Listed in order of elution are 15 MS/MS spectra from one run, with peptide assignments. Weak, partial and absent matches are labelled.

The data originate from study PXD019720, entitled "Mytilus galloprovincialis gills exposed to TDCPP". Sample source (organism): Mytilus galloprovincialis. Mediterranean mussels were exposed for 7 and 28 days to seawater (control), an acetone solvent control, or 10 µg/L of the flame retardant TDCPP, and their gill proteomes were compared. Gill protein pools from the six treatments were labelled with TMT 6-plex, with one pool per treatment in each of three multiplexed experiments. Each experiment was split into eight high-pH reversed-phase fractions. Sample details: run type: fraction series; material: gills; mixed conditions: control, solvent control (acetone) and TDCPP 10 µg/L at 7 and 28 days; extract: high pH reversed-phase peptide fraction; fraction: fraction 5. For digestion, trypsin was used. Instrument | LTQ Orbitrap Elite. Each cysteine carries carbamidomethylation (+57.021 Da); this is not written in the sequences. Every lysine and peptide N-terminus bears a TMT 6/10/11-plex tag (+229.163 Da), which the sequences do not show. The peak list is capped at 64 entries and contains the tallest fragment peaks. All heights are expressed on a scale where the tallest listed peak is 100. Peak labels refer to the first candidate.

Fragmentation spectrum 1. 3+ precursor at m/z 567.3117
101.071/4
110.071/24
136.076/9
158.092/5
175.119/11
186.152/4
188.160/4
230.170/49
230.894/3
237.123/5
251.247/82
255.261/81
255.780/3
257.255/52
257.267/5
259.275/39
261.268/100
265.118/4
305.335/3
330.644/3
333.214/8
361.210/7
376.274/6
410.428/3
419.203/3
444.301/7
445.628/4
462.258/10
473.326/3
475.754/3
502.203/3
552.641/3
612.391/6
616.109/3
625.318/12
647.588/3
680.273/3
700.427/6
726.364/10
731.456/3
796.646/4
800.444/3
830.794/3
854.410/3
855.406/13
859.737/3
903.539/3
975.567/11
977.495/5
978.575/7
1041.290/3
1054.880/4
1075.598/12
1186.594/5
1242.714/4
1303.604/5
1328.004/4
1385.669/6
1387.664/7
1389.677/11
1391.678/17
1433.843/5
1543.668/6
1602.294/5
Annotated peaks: y1+ +R (175.119), y7+ (1075.598), b1+ +M (361.210), b2+ +T (462.258), b3+ +Y (625.318), b4+ +T (726.364), b5+ +E (855.406), y1-NH3+ (158.092), y4-NH3+ (700.427), a1+ (333.214), Q immonium (101.071), Y immonium (136.076), tag ion (230.170)
Peptide: MTYTEQANKR
Match confidence: 90%
Close rivals: -
Modified residues: only the fixed ones | Matched intensity: 21%

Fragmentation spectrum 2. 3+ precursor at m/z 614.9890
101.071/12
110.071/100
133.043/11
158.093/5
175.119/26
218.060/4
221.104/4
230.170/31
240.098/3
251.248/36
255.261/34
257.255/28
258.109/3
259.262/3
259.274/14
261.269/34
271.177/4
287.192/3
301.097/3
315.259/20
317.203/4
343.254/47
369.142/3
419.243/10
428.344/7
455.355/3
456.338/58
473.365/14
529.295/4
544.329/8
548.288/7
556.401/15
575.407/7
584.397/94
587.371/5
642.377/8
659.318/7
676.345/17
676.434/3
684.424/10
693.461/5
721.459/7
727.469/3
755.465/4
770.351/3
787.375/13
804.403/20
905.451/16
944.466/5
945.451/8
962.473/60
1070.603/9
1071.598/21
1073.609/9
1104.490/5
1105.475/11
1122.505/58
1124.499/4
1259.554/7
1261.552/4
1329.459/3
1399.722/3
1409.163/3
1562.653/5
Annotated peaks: y1+ +R (175.119), y3+ +ML (419.243), y4+ +E (548.288), y5+ +Q (676.345), y6+ +Q (804.403), y7+ +T (905.451), y8+ +G (962.473), y9+ +C (1122.505), y10+ +H (1259.554), b1+ +I (343.254), b2+ +I (456.338), b3+ +Q (584.397), b4+ +H (721.459), y1-NH3+ (158.093), y2-NH3+ (271.177), y5-NH3+ (659.318), y6-NH3+ (787.375), y8-H2O+ (944.466), y8-NH3+ (945.451), y9-H2O+ (1104.490), y9-NH3+ (1105.475), a1+ (315.259), a2+ (428.344), a3+ (556.401), a4+ (693.461), internal-CG (218.060), internal-QE-H2O (240.098), internal-QE (258.109), Q immonium (101.071), H immonium (110.071), C(cam) immonium (133.043), tag ion (230.170)
Peptide: IIQHCGTQQEMLR
Match confidence: 99%
Close rivals: -
Modified residues: only the fixed ones | Matched intensity: 70%

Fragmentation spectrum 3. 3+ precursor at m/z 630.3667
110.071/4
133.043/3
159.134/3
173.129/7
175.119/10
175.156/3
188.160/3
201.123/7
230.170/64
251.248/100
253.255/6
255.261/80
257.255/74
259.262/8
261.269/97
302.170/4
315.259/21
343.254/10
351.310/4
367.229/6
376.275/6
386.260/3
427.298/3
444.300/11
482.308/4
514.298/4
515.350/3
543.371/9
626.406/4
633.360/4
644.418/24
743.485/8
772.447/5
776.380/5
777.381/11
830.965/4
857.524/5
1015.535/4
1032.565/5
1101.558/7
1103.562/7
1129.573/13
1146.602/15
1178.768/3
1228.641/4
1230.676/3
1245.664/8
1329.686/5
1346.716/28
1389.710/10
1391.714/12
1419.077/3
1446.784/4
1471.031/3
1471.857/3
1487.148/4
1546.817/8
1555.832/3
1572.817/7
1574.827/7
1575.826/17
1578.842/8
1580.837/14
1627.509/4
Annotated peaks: y1+ +R (175.119), y6+ (1032.565), y7+ +N (1146.602), y8+ +V (1245.664), y9+ +T (1346.716), y11+ +TV (1546.817), b1+ +I (343.254), b2+ +T (444.300), b3+ +V (543.371), b4+ +T (644.418), b5+ +V (743.485), b6+ +N (857.524), y2-NH3+ (515.350), y4-NH3+ (772.447), y6-NH3+ (1015.535), y7-NH3+ (1129.573), y8-NH3+ (1228.641), y9-NH3+ (1329.686), b4-H2O+ (626.406), a1+ (315.259), internal-TVT (302.170), tag ion (230.170)
Peptide: ITVTVNNEEQKR
Match confidence: 99%
Close rivals: -
Modified residues: only the fixed ones | Matched intensity: 32% | Protein's organism: Mytilus galloprovincialis

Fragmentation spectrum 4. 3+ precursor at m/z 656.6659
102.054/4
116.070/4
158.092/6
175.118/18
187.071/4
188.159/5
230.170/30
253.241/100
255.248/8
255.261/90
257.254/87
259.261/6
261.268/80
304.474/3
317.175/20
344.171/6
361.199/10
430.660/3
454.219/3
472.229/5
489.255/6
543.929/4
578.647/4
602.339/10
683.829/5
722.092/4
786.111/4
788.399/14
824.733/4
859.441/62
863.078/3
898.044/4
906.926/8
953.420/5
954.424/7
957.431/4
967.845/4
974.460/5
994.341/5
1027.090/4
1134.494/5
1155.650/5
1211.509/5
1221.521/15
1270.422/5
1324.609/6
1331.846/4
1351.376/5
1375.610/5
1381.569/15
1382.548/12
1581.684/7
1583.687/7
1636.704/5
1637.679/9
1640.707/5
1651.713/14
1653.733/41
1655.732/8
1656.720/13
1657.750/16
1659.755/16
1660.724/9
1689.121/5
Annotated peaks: y1+ +R (175.118), y2+ +W (361.199), y3+ +Q (489.255), y4+ +L (602.339), y6+ +GE (788.399), y7+ +A (859.441), y8+ +D (974.460), y9+ +C (1134.494), y10+ +S (1221.521), y11+ +C (1381.569), b8++ (683.829), y1-NH3+ (158.092), y2-NH3+ (344.171), y3-NH3+ (472.229), y8-NH3+ (957.431), E immonium (102.054), tag ion (230.170)
Peptide: KCSCDAGELQWR
Match confidence: 99%
Close rivals: -
Modified residues: only the fixed ones | Matched intensity: 25% | Protein's organism: Mytilus galloprovincialis

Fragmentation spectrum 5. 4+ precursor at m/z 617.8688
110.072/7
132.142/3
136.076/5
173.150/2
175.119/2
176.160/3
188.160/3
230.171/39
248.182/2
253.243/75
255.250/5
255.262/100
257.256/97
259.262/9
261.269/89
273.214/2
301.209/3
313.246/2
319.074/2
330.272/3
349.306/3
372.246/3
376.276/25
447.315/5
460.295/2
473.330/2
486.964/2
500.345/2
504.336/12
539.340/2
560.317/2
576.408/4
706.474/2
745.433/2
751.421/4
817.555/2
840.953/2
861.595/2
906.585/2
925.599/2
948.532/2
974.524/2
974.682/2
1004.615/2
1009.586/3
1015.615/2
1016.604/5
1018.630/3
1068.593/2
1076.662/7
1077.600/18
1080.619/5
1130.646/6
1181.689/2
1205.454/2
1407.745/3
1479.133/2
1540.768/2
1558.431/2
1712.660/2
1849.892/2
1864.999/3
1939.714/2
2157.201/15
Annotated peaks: y1+ +K (376.276), y3+ +QK (861.595), y4+ +L (974.682), b1+ +A (301.209), b5+ (1015.615), b6+ +D (1130.646), b8+ +YN (1407.745), y10-NH3++ (840.953), a1+ (273.214), Y immonium (136.076), tag ion (230.171)
Peptide: AKIEDDYNSLQKK
Match confidence: 90%
Close rivals: -
Modified residues: only the fixed ones | Matched intensity: 14%

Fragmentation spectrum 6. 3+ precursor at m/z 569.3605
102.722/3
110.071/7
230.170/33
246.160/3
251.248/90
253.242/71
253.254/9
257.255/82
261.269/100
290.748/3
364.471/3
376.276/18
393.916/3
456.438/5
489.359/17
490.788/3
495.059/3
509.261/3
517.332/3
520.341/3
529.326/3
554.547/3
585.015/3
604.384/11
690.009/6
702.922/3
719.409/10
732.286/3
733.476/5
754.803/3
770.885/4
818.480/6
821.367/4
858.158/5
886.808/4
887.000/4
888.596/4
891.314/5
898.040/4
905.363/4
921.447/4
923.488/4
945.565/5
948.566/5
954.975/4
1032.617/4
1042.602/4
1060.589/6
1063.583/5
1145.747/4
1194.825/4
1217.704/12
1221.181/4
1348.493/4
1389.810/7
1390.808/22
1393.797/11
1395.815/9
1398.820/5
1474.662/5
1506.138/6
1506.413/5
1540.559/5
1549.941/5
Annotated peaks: y1+ +K (376.276), y2+ +I (489.359), y3+ +D (604.384), y4+ +D (719.409), y5+ +V (818.480), y7+ +LT (1032.617), b4+ (888.596), b7+ +VDD (1217.704), tag ion (230.170)
Peptide: SKLTVDDIK
Match confidence: 90%
Close rivals: -
Modified residues: only the fixed ones | Matched intensity: 16% | Protein's organism: Mytilus galloprovincialis

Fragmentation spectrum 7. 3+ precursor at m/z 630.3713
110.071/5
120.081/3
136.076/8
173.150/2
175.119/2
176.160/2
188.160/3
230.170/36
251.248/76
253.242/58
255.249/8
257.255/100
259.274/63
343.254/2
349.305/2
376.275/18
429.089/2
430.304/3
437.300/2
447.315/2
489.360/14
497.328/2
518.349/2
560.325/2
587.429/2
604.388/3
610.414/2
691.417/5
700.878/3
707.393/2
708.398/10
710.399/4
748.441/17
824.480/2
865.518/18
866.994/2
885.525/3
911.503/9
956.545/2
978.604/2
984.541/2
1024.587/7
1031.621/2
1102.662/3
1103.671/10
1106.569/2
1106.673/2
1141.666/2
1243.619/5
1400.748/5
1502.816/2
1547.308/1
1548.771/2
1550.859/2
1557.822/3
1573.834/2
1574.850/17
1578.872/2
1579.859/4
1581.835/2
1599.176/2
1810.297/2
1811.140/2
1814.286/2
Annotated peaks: y1+ +K (376.275), y2+ +I (489.360), y3+ +D (604.388), y4+ +S (691.417), y5+ +G (748.441), y6+ +Y (911.503), y7+ +L (1024.587), b1+ +K (587.429), b3+ +YD (865.518), b4+ +L (978.604), b5+ +Y (1141.666), b8+ +GSD (1400.748), b8++ (700.878), Y immonium (136.076), tag ion (230.170)
Peptide: KYDLYGSDIK
Match confidence: 99%
Close rivals: -
Modified residues: only the fixed ones | Matched intensity: 26%

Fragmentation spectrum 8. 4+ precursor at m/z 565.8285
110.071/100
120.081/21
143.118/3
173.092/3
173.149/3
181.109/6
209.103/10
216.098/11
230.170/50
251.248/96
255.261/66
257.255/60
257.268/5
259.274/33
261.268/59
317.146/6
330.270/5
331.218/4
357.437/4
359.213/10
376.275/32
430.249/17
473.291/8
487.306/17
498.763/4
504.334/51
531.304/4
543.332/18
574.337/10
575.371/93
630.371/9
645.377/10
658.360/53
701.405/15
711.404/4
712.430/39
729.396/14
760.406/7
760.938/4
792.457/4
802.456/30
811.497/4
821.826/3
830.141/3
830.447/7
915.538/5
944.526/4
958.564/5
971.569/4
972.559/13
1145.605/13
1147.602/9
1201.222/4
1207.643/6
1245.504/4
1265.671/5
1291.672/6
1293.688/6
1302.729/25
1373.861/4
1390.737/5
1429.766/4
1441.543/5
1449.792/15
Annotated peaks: y1+ +K (376.275), y2+ +Q (504.334), y3+ +A (575.371), y4+ +H (712.430), y5+ +V (811.497), y6+ +F (958.564), b1+ +E (359.213), b2+ +A (430.249), b3+ +L (543.332), b4+ +D (658.360), b5+ +A (729.396), b6+ +T (830.447), b8+ +KD (1302.729), b9+ +F (1449.792), y2-NH3+ (487.306), a1+ (331.218), a5+ (701.405), internal-AT (173.092), internal-HA-CO (181.109), internal-HA (209.103), internal-KD (473.291), internal-TKD (574.337), internal-DATK (645.377), H immonium (110.071), F immonium (120.081), tag ion (230.170)
Peptide: EALDATKDFVHAQK
Match confidence: 99%
Close rivals: -
Modified residues: only the fixed ones | Matched intensity: 55%

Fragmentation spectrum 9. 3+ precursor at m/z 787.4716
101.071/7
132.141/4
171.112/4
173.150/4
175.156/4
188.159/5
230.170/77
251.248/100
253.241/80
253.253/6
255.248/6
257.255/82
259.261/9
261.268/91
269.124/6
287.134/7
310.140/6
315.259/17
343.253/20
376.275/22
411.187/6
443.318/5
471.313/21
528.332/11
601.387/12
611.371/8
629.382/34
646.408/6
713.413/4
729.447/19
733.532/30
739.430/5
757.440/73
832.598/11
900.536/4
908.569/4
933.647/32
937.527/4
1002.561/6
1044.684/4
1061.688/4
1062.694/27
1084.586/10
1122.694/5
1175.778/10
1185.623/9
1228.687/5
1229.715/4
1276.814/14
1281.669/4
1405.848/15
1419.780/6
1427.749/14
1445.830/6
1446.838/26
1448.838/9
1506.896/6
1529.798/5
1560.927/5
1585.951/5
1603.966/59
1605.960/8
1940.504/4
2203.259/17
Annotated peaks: y1+ +K (376.275), y2+ +K (733.532), y3+ +V (832.598), y4+ +T (933.647), y5+ +E (1062.694), y6+ +L (1175.778), y7+ +T (1276.814), y8+ +E (1405.848), y9+ +T (1506.896), y10+ +P (1603.966), b1+ +L (343.253), b2+ +Q (471.313), b3+ +G (528.332), b4+ +T (629.382), b5+ +Q (757.440), b8+ +PTE (1084.586), b9+ +T (1185.623), b11+ +LE (1427.749), y5-H2O+ (1044.684), y10-H2O+ (1585.951), b4-H2O+ (611.371), b5-H2O+ (739.430), b7-H2O+ (937.527), b10-NH3+ (1281.669), a1+ (315.259), a2+ (443.318), a4+ (601.387), a5+ (729.447), internal-QGT-H2O (269.124), internal-QGT (287.134), Q immonium (101.071), tag ion (230.170)
Peptide: LQGTQPTETLETVKK
Match confidence: 99%
Close rivals: -
Modified residues: only the fixed ones | Matched intensity: 53% | Protein's organism: Mytilus galloprovincialis

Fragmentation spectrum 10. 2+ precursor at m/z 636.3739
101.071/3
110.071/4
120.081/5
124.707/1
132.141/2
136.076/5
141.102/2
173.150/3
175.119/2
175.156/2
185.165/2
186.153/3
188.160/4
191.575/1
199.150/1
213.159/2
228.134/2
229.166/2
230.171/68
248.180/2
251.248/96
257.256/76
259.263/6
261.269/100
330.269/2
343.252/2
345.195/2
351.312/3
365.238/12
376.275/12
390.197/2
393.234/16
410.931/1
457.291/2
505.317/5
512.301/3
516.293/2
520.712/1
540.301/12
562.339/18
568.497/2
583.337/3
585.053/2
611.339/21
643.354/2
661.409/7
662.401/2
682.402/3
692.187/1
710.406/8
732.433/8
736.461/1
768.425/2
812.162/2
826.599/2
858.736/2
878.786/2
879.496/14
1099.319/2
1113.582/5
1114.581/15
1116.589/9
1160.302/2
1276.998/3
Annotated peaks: y1+ +K (376.275), y2+ +E (505.317), y3+ +G (562.339), y4+ +V (661.409), b1+ +Y (393.234), b2+ +F (540.301), b3+ +A (611.339), b4+ +V (710.406), a1+ (365.238), a2+ (512.301), internal-AVG (228.134), F immonium (120.081), Y immonium (136.076), tag ion (230.171)
Peptide: YFAVGEK
Match confidence: 99%
Close rivals: -
Modified residues: only the fixed ones | Matched intensity: 32%

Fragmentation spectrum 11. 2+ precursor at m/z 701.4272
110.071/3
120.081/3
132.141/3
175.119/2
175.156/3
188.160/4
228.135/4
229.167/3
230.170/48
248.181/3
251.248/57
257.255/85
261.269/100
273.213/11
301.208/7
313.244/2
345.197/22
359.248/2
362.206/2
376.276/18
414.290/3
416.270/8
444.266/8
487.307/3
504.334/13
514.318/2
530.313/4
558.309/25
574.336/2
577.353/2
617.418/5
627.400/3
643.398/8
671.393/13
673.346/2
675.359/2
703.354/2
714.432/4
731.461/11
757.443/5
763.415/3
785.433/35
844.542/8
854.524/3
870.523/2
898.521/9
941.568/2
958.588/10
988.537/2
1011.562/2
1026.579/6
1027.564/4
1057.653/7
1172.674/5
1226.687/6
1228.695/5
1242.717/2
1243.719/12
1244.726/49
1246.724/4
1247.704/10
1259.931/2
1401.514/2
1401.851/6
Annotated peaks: y1+ +K (376.276), y2+ +Q (504.334), y3+ +I (617.418), y4+ +N (731.461), y5+ +L (844.542), y6+ +N (958.588), y7+ +V (1057.653), b1+ +D (345.197), b2+ +V (444.266), b3+ +N (558.309), b4+ +L (671.393), b5+ +N (785.433), b6+ +I (898.521), b7+ +Q (1026.579), y1-NH3+ (359.248), y2-NH3+ (487.307), y4-NH3+ (714.432), y6-NH3+ (941.568), a2+ (416.270), a3+ (530.313), a4+ (643.398), a5+ (757.443), a6+ (870.523), precursor+ (1401.851), tag ion (230.170)
Peptide: DVNLNIQK
Match confidence: 99%
Close rivals: -
Modified residues: only the fixed ones | Matched intensity: 40% | Protein's organism: Mytilus galloprovincialis

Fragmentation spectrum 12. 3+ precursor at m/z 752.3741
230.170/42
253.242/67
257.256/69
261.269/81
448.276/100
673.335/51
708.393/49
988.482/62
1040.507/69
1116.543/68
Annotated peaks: y6+ (673.335), y9+ +DTV (988.482), y10+ +Q (1116.543), b2+ +FA (448.276), b4+ +PY (708.393), b7+ +CTA (1040.507), tag ion (230.170)
Peptide: FAPYCTAVQDTVGQAQNR
Match confidence: 90%
Close rivals: -
Modified residues: only the fixed ones | Matched intensity: 67%

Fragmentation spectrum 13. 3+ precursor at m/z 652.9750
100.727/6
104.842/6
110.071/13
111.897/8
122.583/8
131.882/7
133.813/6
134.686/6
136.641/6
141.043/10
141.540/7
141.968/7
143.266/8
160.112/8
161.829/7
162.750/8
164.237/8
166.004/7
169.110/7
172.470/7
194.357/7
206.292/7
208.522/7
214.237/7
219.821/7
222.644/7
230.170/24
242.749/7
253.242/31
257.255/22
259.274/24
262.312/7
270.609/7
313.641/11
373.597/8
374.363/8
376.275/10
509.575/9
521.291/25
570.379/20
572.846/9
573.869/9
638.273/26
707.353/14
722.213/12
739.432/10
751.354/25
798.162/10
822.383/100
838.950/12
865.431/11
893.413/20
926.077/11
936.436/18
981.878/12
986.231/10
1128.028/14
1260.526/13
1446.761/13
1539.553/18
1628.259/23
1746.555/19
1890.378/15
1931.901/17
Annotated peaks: y5+ (638.273), y6+ +I (751.354), y8+ +NA (936.436), b3+ +FGS (521.291), b5+ +AD (707.353), b6+ +D (822.383), b7+ +A (893.413), tag ion (230.170)
Peptide: FGSADDAQNAISMMNR
Match confidence: 90%
Close rivals: -
Modified residues: only the fixed ones | Matched intensity: 30% | Protein's organism: Mytilus galloprovincialis

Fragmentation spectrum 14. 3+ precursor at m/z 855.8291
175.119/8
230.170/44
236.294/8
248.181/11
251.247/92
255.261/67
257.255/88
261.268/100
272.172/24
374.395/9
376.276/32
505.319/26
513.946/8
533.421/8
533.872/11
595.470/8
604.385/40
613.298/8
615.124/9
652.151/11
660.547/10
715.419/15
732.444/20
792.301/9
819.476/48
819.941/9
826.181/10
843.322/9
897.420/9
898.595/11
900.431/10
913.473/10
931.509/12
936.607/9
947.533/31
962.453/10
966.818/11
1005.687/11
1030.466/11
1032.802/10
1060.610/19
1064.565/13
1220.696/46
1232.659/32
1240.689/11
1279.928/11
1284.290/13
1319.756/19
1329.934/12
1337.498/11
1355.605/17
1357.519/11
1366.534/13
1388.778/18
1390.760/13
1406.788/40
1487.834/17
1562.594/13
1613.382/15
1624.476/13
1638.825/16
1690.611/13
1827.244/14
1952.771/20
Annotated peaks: y1+ +K (376.276), y2+ +E (505.319), y3+ +V (604.385), y4+ +Q (732.444), y5+ +S (819.476), y6+ +Q (947.533), y7+ +L (1060.610), b6+ (1220.696), b7+ +V (1319.756), b8+ +S (1406.788), y4-NH3+ (715.419), b8-H2O+ (1388.778), b9-H2O+ (1487.834), tag ion (230.170)
Peptide: VKEFEEVSVLQSQVEK
Match confidence: 99%
Close rivals: -
Modified residues: only the fixed ones | Matched intensity: 32%

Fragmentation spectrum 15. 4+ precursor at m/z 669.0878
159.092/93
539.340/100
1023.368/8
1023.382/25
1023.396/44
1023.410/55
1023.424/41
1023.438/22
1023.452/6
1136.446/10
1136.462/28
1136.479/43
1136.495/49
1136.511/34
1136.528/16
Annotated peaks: y2+ +YK (539.340), b7+ (1023.410), b8+ +I (1136.495), W immonium (159.092)
Peptide: MSDESDEIWAGVGFGPNIYK
Match confidence: 60%
Close rivals: -